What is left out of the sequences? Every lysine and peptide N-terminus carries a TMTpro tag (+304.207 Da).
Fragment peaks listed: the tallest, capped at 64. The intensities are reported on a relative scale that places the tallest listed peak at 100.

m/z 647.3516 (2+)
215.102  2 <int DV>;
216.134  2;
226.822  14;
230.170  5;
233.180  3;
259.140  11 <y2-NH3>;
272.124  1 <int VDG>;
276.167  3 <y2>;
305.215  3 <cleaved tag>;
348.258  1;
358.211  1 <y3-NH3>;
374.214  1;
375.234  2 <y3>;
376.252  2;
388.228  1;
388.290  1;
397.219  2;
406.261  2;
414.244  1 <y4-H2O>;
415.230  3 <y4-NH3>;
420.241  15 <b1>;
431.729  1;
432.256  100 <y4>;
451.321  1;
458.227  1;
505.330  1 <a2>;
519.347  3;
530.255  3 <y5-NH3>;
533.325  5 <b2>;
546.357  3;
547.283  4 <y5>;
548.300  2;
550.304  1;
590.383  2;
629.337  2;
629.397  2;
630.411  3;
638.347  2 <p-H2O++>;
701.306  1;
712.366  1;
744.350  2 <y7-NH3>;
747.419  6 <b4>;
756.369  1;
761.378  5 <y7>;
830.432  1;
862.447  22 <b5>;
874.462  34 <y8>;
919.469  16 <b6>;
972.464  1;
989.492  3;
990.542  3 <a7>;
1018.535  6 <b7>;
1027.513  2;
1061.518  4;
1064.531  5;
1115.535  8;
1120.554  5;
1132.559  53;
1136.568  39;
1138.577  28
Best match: DLDVDGVTR 99%
Mods: only the fixed ones; Error: -0.8 ppm; Cleavages seen: 6 of 8; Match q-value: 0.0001; Source protein: histidine kinase (Bd3126, Q6MIM8); Organism: Bdellovibrio bacteriovorus; Measured neutral mass: 1292.689 Da; Order taken from the database: D3-V4, T8-R9

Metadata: The biological source of the sample is Bdellovibrio bacteriovorus HD100. Experimental condition: strain: HD100 and K-12 MG1655; material: cell pellet; genotype: wild type; medium: Ca/HEPES buffer. Cleavage enzyme: trypsin. Which instrument? Orbitrap Fusion Lumos.